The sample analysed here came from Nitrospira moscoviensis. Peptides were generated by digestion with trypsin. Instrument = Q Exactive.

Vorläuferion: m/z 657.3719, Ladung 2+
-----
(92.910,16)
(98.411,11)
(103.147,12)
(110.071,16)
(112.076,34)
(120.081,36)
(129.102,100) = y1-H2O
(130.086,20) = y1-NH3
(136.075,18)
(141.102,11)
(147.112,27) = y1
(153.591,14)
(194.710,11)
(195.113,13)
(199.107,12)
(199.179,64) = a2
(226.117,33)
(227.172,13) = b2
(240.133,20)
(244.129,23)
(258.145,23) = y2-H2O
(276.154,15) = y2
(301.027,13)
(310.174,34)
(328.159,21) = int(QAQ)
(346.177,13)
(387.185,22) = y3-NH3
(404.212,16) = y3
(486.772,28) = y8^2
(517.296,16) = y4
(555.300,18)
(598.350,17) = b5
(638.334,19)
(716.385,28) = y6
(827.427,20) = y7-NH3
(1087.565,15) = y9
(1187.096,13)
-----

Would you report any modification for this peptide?
No, nothing to report.

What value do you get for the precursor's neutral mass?
A neutral mass of 1312.729 Da follows from (m/z − 1.00728) × 2.

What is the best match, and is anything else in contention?
LIDKQAQIQEK
Probability: 99%
Also possible: none